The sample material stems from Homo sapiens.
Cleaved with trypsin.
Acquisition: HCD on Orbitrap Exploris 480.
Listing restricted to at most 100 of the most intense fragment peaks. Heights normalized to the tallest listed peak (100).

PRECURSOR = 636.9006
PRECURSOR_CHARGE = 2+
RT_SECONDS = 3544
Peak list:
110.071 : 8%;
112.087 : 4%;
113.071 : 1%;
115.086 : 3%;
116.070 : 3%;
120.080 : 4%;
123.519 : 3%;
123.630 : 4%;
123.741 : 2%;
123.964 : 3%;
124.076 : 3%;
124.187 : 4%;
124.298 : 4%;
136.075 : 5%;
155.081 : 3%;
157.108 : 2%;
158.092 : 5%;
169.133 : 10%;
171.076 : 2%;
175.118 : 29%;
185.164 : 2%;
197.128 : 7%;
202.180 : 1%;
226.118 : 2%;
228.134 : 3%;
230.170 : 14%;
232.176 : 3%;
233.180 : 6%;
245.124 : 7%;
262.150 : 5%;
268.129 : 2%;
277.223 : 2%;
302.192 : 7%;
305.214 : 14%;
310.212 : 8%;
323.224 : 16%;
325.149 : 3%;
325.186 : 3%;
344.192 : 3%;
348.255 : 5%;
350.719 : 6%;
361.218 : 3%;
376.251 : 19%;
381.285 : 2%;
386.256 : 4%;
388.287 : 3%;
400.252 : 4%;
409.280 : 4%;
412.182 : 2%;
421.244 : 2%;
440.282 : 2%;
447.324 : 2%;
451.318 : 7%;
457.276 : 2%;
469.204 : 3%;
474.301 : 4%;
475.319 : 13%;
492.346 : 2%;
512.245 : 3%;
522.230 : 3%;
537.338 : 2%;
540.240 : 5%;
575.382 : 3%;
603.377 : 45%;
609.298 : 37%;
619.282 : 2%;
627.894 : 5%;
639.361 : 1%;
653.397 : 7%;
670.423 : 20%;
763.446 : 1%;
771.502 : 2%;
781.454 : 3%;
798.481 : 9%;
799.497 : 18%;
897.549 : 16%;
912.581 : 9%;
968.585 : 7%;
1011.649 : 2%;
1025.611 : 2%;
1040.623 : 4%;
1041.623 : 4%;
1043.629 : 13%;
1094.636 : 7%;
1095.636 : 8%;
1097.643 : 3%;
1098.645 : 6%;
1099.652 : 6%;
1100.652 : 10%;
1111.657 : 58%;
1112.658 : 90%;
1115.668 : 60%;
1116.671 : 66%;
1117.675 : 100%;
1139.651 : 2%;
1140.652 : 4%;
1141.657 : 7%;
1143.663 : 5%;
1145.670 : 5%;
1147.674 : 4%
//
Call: (+304.21)-AVQPVLVSR
Probability: 99%
Modified residues: a TMTpro tag on the N-terminus
Molecular formula: C51[13C]7H102N14[15N]2O15
Monoisotopic mass: 1271.7886 Da
Bond coverage: 7 of 8
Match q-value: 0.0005
Source protein: Lysophosphatidylcholine acyltransferase 2 (LPCAT2, Q7L5N7)
Measured neutral mass: 1271.787 Da
Peak labels:
y1	175.118
y2	262.150
y3	361.218
y4	474.301
y6	670.423
y7	798.481
y8	897.549
b1	376.251
b2	475.319
b3	603.377
b5	799.497
b6	912.581
b7	1011.649
y1-H2O	157.108
y1-NH3	158.092
y2-NH3	245.124
y3-NH3	344.192
y4-NH3	457.276
y6-NH3	653.397
y7-NH3	781.454
a1	348.255
a2	447.324
a3	575.382
a5	771.502
prec-H2O^2+	627.894
int. PVL	310.212
int. VQP	325.186
int. PVLV	409.280
Imm-R-NH3	112.087
intact tag	305.214